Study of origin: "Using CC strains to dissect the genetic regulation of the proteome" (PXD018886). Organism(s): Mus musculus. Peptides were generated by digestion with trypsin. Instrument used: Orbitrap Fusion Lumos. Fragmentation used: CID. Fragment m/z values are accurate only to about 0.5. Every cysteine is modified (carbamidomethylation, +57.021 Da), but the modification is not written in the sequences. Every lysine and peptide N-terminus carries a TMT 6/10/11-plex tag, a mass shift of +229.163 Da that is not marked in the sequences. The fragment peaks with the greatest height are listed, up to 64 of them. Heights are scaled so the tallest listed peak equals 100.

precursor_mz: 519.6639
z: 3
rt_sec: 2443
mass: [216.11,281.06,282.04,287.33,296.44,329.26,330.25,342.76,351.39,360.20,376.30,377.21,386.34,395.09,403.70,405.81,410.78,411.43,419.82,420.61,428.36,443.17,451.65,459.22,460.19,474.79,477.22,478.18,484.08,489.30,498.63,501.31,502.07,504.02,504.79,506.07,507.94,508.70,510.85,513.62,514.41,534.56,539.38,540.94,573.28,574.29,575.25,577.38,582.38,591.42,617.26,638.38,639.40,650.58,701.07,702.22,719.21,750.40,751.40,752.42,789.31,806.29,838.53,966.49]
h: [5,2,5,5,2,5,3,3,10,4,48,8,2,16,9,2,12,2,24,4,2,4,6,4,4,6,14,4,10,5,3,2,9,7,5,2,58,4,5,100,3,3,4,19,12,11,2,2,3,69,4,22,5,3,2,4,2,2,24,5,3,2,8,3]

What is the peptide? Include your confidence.
PVLVLSQNTK
Posterior probability: 0.99

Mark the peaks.
477.22 y2, 806.29 y5, 403.70 y5 2+, 539.38 b3, 638.38 b4, 751.40 b5, 838.53 b6, 419.82 b6 2+, 966.49 b7, 484.08 b7 2+, 540.94 b8 2+, 573.28 y3-H2O, 410.78 b6-H2O 2+, 376.30 y1 or b5 2+, 395.09 y5-H2O 2+ or y5-NH3 2+, 591.42 y3 or b9 2+, 513.62 precursor-H2O 3+, 478.18 y2 isotope, 639.40 b4 isotope, 752.42 b5 isotope

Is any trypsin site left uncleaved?
No missed cleavages.